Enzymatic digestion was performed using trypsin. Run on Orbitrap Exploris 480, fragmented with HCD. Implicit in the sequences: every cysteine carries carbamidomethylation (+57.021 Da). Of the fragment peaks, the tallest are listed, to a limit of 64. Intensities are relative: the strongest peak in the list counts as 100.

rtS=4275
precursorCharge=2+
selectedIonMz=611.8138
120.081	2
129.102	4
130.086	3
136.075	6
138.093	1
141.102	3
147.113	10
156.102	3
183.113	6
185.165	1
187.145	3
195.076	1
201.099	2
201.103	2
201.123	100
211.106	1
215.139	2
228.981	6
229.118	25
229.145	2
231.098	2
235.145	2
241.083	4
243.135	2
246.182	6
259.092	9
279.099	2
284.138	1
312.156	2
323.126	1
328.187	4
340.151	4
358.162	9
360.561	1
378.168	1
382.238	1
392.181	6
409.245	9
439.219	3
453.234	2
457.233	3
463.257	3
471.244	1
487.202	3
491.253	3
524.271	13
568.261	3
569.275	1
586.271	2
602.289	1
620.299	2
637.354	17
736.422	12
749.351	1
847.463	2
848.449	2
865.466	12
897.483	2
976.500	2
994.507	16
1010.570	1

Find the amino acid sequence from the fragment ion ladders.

The precursor m/z of 611.8138 at charge 2+ translates to a neutral mass of 1221.613 Da.

Reading the y ions from the C-terminus, with water plus a proton (19.018) as the start:
y1 147.113: +128.095 = K
y2 246.182: +99.069 = V
y3 409.245: +163.063 = Y
y4 524.271: +115.026 = D
y5 637.354: +113.083 = L/I
y6 736.422: +99.068 = V
y7 865.466: +129.044 = E
y8 994.507: +129.041 = E
Remaining mass between the last y ion and MH+: 228.11 = tentatively D + L/I, or E + V, order unknown

b ladder (N-terminus first), start = proton (1.007):
b2 229.118: +228.111 = tentatively D + L/I, or E + V, or M + P, order unknown
b3 358.162: +129.044 = E
b4 487.202: +129.040 = E
b5 586.271: +99.069 = V

The steps fix (228.111 Da)EEVLDYVK, where a mass stands for residues that they leave open. L stands for leucine or isoleucine, which have the same mass.

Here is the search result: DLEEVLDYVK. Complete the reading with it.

DL accounts for the 228.111 gap (calc. 228.111).
Its calculated mass is 1221.613 Da, and the precursor gives 1221.613.

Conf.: 0.99
Fragment annotation: y1-H2O = 129.10, y1-NH3 = 130.09, imm(Y) = 136.08, y1 = 147.11, a2 = 201.12, b2-H2O = 211.11, internal LE-CO = 215.14, b2 = 229.12, internal EE-CO = 231.10, internal EE-H2O = 241.08, internal LE = 243.14, y2 = 246.18, internal EE = 259.09, internal DY = 279.10, internal VLD = 328.19, b3-H2O = 340.15, b3 = 358.16, internal DYV = 378.17, internal LDY = 392.18, y3 = 409.25, internal EVLD = 457.23, internal LEEV = 471.24, b4 = 487.20, internal VLDY = 491.25, y4 = 524.27, b5-H2O = 568.26, b5 = 586.27, y5 = 637.35, y6 = 736.42, y7-H2O = 847.46, y7 = 865.47, y8-H2O = 976.50, y8 = 994.51